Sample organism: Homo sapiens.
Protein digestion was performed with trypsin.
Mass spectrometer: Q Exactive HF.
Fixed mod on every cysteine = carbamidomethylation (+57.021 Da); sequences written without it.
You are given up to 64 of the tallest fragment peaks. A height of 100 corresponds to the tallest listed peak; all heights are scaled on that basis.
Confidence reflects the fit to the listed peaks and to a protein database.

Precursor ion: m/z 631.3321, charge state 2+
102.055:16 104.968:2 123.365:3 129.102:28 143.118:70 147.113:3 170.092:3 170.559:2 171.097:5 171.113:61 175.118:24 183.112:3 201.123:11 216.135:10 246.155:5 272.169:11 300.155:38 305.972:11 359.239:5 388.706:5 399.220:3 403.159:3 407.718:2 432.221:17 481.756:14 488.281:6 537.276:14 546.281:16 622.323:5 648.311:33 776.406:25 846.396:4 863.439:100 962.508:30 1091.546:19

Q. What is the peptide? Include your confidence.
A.
1) GLEVSKCEIAR (confidence 99%)

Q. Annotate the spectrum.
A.
- 863.439: y7
- 143.118: a2
- 171.113: b2
- 300.155: b3
- 648.311: y5
- 962.508: y8
- 776.406: y6
- 175.118: y1
- 1091.546: y9
- 432.221: y7^2+
- 546.281: y9^2+
- 102.055: Imm-E
- 537.276: y9-18^2+
- 481.756: y8^2+
- 216.135: internal SK
- 488.281: y4
- 359.239: y3
- 622.323: p-18^2+
- 246.155: y2
- 388.706: y6^2+
- 399.220: b4

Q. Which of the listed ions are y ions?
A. y1, y2, y3, y4, y5, y6, y7, y8 and y9.

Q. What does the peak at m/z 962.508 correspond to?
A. The ion observed at m/z 962.508 is y8. It represents the last 8 residues (VSKCEIAR), charge 1+.